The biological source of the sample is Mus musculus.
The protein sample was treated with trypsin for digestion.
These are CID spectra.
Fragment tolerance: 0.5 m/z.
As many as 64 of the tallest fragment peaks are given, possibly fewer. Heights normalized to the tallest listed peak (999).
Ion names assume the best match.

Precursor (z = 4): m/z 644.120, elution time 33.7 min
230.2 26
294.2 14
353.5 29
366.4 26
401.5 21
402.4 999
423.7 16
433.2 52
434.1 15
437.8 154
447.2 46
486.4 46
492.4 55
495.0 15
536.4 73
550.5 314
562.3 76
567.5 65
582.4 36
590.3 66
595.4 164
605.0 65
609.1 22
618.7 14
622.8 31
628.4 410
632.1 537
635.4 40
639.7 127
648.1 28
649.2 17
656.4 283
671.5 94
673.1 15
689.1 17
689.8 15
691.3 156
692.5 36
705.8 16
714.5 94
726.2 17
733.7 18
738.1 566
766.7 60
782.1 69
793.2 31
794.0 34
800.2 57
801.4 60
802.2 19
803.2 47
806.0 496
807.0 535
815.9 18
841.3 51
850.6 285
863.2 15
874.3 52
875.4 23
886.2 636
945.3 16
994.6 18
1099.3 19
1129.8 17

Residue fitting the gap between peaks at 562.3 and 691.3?
The peaks are 129.0 apart, matching glutamate (E) with residue mass 129.0.

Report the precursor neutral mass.
2572.451 Da; that is (m/z − 1.00728) times 4.

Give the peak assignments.
433.2 = y_2 +GK(tmt), 562.3 = y_3 +E, 691.3 = y_4 +E, 806.0 = y_5 +D, 582.4 = y_6^2 +K(tmt), 632.1 = y_7^2 +V, 738.1 = y_9^2 +PD, 492.4 = y_9^3, 850.6 = y_11^2 +PQ, 886.2 = y_12^2 +A, 803.2 = b_3 +(tmt)-K(tmt)TD, 402.4 = b_3^2, 874.3 = b_4 +A, 437.8 = b_4^2, 550.5 = b_6^2 +PQ, 656.4 = b_8^2 +PD, 628.4 = b_11^3 +VK(tmt)D, 714.5 = b_13^3 +EE, 671.5 = b_12^3 or b_2-17, 639.7 = p-18^4, 434.1 = y_2 M+1, 875.4 = b_4 M+1

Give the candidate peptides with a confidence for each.
(tmt)-K(tmt)TDAPQPDVK(tmt)DEEGK(tmt)
Conf.: 0.99
Could also be: nothing close

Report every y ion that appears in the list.
y2, y3, y4, y5, y6, y7, y9, y11 and y12.